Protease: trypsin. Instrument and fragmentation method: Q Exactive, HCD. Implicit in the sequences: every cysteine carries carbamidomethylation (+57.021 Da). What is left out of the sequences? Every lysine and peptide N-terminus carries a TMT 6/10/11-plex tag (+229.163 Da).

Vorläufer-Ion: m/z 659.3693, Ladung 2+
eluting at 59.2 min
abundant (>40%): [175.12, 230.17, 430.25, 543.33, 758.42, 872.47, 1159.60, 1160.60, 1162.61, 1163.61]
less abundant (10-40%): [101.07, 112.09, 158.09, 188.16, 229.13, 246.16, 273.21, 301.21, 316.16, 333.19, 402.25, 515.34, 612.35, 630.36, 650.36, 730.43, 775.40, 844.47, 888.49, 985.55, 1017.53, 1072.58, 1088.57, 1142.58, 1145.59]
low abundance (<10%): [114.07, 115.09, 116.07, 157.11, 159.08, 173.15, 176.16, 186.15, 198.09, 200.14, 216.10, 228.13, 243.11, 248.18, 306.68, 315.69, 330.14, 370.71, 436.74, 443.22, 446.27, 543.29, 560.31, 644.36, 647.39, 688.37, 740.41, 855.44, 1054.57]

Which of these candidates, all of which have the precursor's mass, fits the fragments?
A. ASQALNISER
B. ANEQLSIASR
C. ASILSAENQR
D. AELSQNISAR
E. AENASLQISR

Answer: D, AELSQNISAR. b and y ions matched to peaks: 3 for A, 7 for B, 3 for C, 17 for D and 5 for E.

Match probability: 99%
Labelled peaks: [(175.12, "y_1"), (230.17, "whole tag"), (872.47, "b_6"), (430.25, "b_2"), (758.42, "b_5"), (543.33, "b_3"), (888.49, "y_8"), (301.21, "b_1"), (630.36, "b_4"), (1017.53, "y_9"), (158.09, "y_1-NH3"), (273.21, "a_1"), (775.40, "y_7"), (402.25, "a_2"), (316.16, "y_3-NH3"), (650.36, "precursor-H2O(2+)"), (985.55, "b_7"), (229.13, "y_2-NH3"), (112.09, "immonium R-NH3"), (844.47, "a_6"), (246.16, "y_2"), (333.19, "y_3"), (101.07, "immonium Q"), (612.35, "b_4-H2O"), (730.43, "a_5"), (1072.58, "b_8"), (515.34, "a_3"), (159.08, "int. SA"), (740.41, "b_5-H2O"), (543.29, "y_5-NH3"), (446.27, "y_4"), (330.14, "int. SQN"), (560.31, "y_5"), (688.37, "y_6"), (216.10, "int. SQ"), (200.14, "int. NI-CO"), (1054.57, "b_8-H2O"), (243.11, "int. QN"), (443.22, "int. LSQN"), (157.11, "y_1-H2O"), (198.09, "int. SQ-H2O"), (228.13, "int. NI"), (855.44, "b_6-NH3")]